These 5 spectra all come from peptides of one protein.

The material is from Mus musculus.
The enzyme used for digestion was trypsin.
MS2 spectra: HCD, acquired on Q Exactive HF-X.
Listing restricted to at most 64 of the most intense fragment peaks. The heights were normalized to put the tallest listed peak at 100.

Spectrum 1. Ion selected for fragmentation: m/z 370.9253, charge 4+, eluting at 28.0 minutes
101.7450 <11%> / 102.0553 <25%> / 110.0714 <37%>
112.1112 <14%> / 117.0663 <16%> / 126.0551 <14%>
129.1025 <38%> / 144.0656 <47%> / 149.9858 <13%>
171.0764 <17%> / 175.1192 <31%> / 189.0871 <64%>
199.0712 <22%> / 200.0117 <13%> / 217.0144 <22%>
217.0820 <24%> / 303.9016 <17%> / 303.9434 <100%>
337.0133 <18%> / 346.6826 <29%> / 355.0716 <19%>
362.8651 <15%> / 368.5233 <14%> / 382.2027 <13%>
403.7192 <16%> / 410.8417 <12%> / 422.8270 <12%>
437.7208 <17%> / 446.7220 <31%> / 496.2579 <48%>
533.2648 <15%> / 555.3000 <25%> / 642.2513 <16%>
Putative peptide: DTGSEVEAHGVSHR
Reliability: 0.99
Ions assigned:
101.7450 <11%> n/a / 102.0553 <25%> Imm-E / 110.0714 <37%> Imm-H
112.1112 <14%> n/a / 117.0663 <16%> n/a / 126.0551 <14%> n/a
129.1025 <38%> n/a / 144.0656 <47%> n/a / 149.9858 <13%> n/a
171.0764 <17%> n/a / 175.1192 <31%> y1 / 189.0871 <64%> a2
199.0712 <22%> b2-H2O / 200.0117 <13%> n/a / 217.0144 <22%> n/a
217.0820 <24%> b2 / 303.9016 <17%> n/a / 303.9434 <100%> n/a
337.0133 <18%> n/a / 346.6826 <29%> y6^2 / 355.0716 <19%> n/a
362.8651 <15%> n/a / 368.5233 <14%> n/a / 382.2027 <13%> y7^2
403.7192 <16%> n/a / 410.8417 <12%> n/a / 422.8270 <12%> n/a
437.7208 <17%> y8-H2O^2 / 446.7220 <31%> y8^2 / 496.2579 <48%> y9^2
533.2648 <15%> n/a / 555.3000 <25%> y5 / 642.2513 <16%> n/a

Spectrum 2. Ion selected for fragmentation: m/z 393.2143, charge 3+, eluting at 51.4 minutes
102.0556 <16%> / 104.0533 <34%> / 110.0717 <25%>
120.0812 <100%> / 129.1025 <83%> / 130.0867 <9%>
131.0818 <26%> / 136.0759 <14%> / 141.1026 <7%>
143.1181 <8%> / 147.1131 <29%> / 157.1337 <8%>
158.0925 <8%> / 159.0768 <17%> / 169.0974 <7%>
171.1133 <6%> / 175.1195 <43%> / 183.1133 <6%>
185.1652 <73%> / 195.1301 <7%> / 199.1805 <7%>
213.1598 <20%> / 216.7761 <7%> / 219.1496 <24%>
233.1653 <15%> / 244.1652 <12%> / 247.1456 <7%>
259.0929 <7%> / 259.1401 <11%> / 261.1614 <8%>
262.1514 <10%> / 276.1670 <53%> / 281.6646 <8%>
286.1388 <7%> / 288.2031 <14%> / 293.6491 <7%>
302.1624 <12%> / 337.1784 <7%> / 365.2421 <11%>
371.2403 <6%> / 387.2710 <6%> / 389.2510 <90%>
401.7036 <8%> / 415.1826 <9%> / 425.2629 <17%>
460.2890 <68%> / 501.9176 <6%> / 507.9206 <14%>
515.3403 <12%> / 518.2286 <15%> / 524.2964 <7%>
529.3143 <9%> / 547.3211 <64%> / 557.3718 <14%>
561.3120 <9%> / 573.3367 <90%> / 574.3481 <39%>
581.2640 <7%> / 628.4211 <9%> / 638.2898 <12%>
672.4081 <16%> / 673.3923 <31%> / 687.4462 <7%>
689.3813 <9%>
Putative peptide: MKEELSALTR
Reliability: 0.98
Ions assigned:
102.0556 <16%> Imm-E / 104.0533 <34%> Imm-M / 110.0717 <25%> n/a
120.0812 <100%> n/a / 129.1025 <83%> n/a / 130.0867 <9%> n/a
131.0818 <26%> n/a / 136.0759 <14%> n/a / 141.1026 <7%> n/a
143.1181 <8%> n/a / 147.1131 <29%> n/a / 157.1337 <8%> n/a
158.0925 <8%> y1-NH3 / 159.0768 <17%> n/a / 169.0974 <7%> n/a
171.1133 <6%> n/a / 175.1195 <43%> y1 / 183.1133 <6%> n/a
185.1652 <73%> n/a / 195.1301 <7%> y3^2 / 199.1805 <7%> n/a
213.1598 <20%> n/a / 216.7761 <7%> n/a / 219.1496 <24%> n/a
233.1653 <15%> n/a / 244.1652 <12%> n/a / 247.1456 <7%> n/a
259.0929 <7%> n/a / 259.1401 <11%> y2-NH3 / 261.1614 <8%> n/a
262.1514 <10%> n/a / 276.1670 <53%> y2 / 281.6646 <8%> n/a
286.1388 <7%> n/a / 288.2031 <14%> n/a / 293.6491 <7%> n/a
302.1624 <12%> n/a / 337.1784 <7%> n/a / 365.2421 <11%> n/a
371.2403 <6%> y3-H2O / 387.2710 <6%> n/a / 389.2510 <90%> y3
401.7036 <8%> n/a / 415.1826 <9%> n/a / 425.2629 <17%> n/a
460.2890 <68%> y4 / 501.9176 <6%> n/a / 507.9206 <14%> n/a
515.3403 <12%> n/a / 518.2286 <15%> b4 / 524.2964 <7%> n/a
529.3143 <9%> y5-H2O / 547.3211 <64%> y5 / 557.3718 <14%> n/a
561.3120 <9%> n/a / 573.3367 <90%> n/a / 574.3481 <39%> n/a
581.2640 <7%> n/a / 628.4211 <9%> n/a / 638.2898 <12%> n/a
672.4081 <16%> n/a / 673.3923 <31%> n/a / 687.4462 <7%> n/a
689.3813 <9%> n/a

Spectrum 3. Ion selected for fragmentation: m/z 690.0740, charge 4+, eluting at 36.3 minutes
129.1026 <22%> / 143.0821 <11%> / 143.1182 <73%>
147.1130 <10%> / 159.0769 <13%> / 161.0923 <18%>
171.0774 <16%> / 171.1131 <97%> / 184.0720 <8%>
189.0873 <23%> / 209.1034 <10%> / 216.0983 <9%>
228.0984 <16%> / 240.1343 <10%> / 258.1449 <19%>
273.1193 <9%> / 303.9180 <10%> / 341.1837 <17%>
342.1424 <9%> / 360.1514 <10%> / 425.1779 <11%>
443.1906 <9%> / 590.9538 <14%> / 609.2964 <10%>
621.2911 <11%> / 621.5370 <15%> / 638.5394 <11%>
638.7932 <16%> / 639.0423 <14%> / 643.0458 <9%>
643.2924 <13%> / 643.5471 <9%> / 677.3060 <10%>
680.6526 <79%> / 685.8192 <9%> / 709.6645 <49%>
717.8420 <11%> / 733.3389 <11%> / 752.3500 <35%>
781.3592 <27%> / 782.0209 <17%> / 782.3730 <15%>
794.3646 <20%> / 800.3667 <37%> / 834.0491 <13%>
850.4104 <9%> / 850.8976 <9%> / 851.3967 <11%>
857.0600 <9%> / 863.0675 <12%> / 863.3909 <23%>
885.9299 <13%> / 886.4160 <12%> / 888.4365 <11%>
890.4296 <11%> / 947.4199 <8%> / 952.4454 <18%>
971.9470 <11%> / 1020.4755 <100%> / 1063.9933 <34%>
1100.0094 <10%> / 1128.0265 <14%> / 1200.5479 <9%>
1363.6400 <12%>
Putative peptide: VASTGSGASPGDAHQAPGEKGTEQAGFDK
Reliability: 0.99
Ions assigned:
129.1026 <22%> y1-H2O / 143.0821 <11%> n/a / 143.1182 <73%> a2
147.1130 <10%> y1 / 159.0769 <13%> int(AS) / 161.0923 <18%> int(ST-CO)
171.0774 <16%> int(ST-H2O) / 171.1131 <97%> b2 / 184.0720 <8%> n/a
189.0873 <23%> int(ST) / 209.1034 <10%> int(AH) / 216.0983 <9%> int(SGA)
228.0984 <16%> n/a / 240.1343 <10%> b3-H2O / 258.1449 <19%> b3
273.1193 <9%> int(GSGA) / 303.9180 <10%> n/a / 341.1837 <17%> b4-H2O
342.1424 <9%> n/a / 360.1514 <10%> n/a / 425.1779 <11%> n/a
443.1906 <9%> n/a / 590.9538 <14%> y17^3 / 609.2964 <10%> n/a
621.2911 <11%> n/a / 621.5370 <15%> n/a / 638.5394 <11%> n/a
638.7932 <16%> n/a / 639.0423 <14%> n/a / 643.0458 <9%> n/a
643.2924 <13%> n/a / 643.5471 <9%> n/a / 677.3060 <10%> n/a
680.6526 <79%> y20^3 / 685.8192 <9%> precursor-NH3^4 / 709.6645 <49%> y21^3
717.8420 <11%> y14^2 / 733.3389 <11%> y22^3 / 752.3500 <35%> y23^3
781.3592 <27%> y24^3 / 782.0209 <17%> n/a / 782.3730 <15%> n/a
794.3646 <20%> y7 / 800.3667 <37%> y25^3 / 834.0491 <13%> y26^3
850.4104 <9%> y16^2 / 850.8976 <9%> n/a / 851.3967 <11%> n/a
857.0600 <9%> n/a / 863.0675 <12%> y27^3 / 863.3909 <23%> n/a
885.9299 <13%> y17^2 / 886.4160 <12%> n/a / 888.4365 <11%> n/a
890.4296 <11%> n/a / 947.4199 <8%> n/a / 952.4454 <18%> y9
971.9470 <11%> y19^2 / 1020.4755 <100%> y20^2 / 1063.9933 <34%> y21^2
1100.0094 <10%> n/a / 1128.0265 <14%> y23^2 / 1200.5479 <9%> n/a
1363.6400 <12%> y13

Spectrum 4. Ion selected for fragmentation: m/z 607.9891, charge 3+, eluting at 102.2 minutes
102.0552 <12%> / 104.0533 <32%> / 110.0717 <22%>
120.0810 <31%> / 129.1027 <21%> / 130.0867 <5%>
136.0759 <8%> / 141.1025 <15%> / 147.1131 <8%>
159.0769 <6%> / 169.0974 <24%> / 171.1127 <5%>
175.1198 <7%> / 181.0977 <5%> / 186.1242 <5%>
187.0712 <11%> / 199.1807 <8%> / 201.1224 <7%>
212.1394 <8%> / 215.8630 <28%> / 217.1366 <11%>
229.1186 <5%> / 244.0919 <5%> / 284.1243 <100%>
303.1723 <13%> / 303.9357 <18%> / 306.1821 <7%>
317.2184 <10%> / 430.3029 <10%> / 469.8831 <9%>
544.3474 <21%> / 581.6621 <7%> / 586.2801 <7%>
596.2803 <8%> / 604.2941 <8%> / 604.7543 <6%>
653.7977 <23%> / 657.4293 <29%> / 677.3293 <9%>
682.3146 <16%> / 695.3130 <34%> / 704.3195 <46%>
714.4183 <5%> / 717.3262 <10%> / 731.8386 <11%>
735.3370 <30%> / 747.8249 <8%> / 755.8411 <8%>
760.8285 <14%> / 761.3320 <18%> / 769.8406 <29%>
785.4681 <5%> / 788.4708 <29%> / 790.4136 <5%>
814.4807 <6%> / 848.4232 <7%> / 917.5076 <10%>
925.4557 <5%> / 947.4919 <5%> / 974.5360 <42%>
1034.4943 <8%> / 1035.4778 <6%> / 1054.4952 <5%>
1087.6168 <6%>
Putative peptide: GKSTETMIGEMINLGLK
Reliability: 0.99
Ions assigned:
102.0552 <12%> Imm-E / 104.0533 <32%> Imm-M / 110.0717 <22%> n/a
120.0810 <31%> n/a / 129.1027 <21%> y1-H2O / 130.0867 <5%> y1-NH3
136.0759 <8%> n/a / 141.1025 <15%> n/a / 147.1131 <8%> y1
159.0769 <6%> n/a / 169.0974 <24%> b2-NH3 / 171.1127 <5%> n/a
175.1198 <7%> n/a / 181.0977 <5%> n/a / 186.1242 <5%> b2
187.0712 <11%> n/a / 199.1807 <8%> n/a / 201.1224 <7%> n/a
212.1394 <8%> n/a / 215.8630 <28%> n/a / 217.1366 <11%> n/a
229.1186 <5%> n/a / 244.0919 <5%> n/a / 284.1243 <100%> n/a
303.1723 <13%> n/a / 303.9357 <18%> n/a / 306.1821 <7%> n/a
317.2184 <10%> y3 / 430.3029 <10%> y4 / 469.8831 <9%> n/a
544.3474 <21%> y5 / 581.6621 <7%> n/a / 586.2801 <7%> b6-H2O
596.2803 <8%> n/a / 604.2941 <8%> b6 / 604.7543 <6%> n/a
653.7977 <23%> n/a / 657.4293 <29%> y6 / 677.3293 <9%> n/a
682.3146 <16%> n/a / 695.3130 <34%> n/a / 704.3195 <46%> n/a
714.4183 <5%> n/a / 717.3262 <10%> b7-H2O / 731.8386 <11%> n/a
735.3370 <30%> b7 / 747.8249 <8%> n/a / 755.8411 <8%> n/a
760.8285 <14%> n/a / 761.3320 <18%> n/a / 769.8406 <29%> n/a
785.4681 <5%> n/a / 788.4708 <29%> y7 / 790.4136 <5%> n/a
814.4807 <6%> n/a / 848.4232 <7%> b8 / 917.5076 <10%> y8
925.4557 <5%> n/a / 947.4919 <5%> n/a / 974.5360 <42%> y9
1034.4943 <8%> b10 / 1035.4778 <6%> n/a / 1054.4952 <5%> n/a
1087.6168 <6%> y10

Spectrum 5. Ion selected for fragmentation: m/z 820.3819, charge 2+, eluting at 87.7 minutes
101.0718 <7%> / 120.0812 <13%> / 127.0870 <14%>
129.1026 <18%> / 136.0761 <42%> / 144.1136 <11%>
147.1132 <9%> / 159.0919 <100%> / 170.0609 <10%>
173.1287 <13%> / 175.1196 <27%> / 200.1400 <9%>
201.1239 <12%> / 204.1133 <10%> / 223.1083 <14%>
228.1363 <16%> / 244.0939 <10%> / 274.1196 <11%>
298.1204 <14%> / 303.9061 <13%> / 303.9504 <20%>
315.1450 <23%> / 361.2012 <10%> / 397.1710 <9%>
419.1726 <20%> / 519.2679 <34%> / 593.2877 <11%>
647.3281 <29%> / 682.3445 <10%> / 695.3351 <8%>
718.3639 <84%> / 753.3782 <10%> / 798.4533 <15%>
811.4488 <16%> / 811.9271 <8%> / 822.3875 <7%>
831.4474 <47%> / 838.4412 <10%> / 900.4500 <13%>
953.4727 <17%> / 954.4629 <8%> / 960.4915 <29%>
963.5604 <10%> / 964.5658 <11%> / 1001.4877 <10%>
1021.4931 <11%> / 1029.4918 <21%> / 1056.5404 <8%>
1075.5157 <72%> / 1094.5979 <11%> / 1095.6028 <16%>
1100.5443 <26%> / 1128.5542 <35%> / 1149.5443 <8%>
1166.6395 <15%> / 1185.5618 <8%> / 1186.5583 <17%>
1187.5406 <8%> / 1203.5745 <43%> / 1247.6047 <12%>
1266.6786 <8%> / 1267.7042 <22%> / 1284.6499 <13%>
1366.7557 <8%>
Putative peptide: YSWQDEIAQGTWR
Reliability: 0.99
Ions assigned:
101.0718 <7%> Imm-Q / 120.0812 <13%> n/a / 127.0870 <14%> n/a
129.1026 <18%> n/a / 136.0761 <42%> Imm-Y / 144.1136 <11%> n/a
147.1132 <9%> n/a / 159.0919 <100%> Imm-W / 170.0609 <10%> n/a
173.1287 <13%> n/a / 175.1196 <27%> y1 / 200.1400 <9%> n/a
201.1239 <12%> n/a / 204.1133 <10%> n/a / 223.1083 <14%> a2
228.1363 <16%> n/a / 244.0939 <10%> int(QD) / 274.1196 <11%> int(SW)
298.1204 <14%> n/a / 303.9061 <13%> n/a / 303.9504 <20%> n/a
315.1450 <23%> int(WQ) / 361.2012 <10%> y2 / 397.1710 <9%> n/a
419.1726 <20%> b3-H2O / 519.2679 <34%> y4 / 593.2877 <11%> y10-H2O^2
647.3281 <29%> y5 / 682.3445 <10%> n/a / 695.3351 <8%> y11^2
718.3639 <84%> y6 / 753.3782 <10%> n/a / 798.4533 <15%> n/a
811.4488 <16%> n/a / 811.9271 <8%> n/a / 822.3875 <7%> n/a
831.4474 <47%> y7 / 838.4412 <10%> n/a / 900.4500 <13%> n/a
953.4727 <17%> n/a / 954.4629 <8%> n/a / 960.4915 <29%> y8
963.5604 <10%> n/a / 964.5658 <11%> n/a / 1001.4877 <10%> n/a
1021.4931 <11%> n/a / 1029.4918 <21%> n/a / 1056.5404 <8%> n/a
1075.5157 <72%> y9 / 1094.5979 <11%> n/a / 1095.6028 <16%> n/a
1100.5443 <26%> n/a / 1128.5542 <35%> n/a / 1149.5443 <8%> n/a
1166.6395 <15%> n/a / 1185.5618 <8%> y10-H2O / 1186.5583 <17%> y10-NH3
1187.5406 <8%> n/a / 1203.5745 <43%> y10 / 1247.6047 <12%> n/a
1266.6786 <8%> n/a / 1267.7042 <22%> n/a / 1284.6499 <13%> n/a
1366.7557 <8%> n/a
Likely co-fragmented peptide: LNEGVVEFASYGDLK [z=2] - 147.1132 -> y1; 228.1363 -> b2; 682.3445 -> y6; 753.3782 -> y7; 900.4500 -> y8; 1029.4918 -> y9; 1128.5542 -> y10; 1284.6499 -> y12

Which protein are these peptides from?
Synemin (Synm, Q70IV5).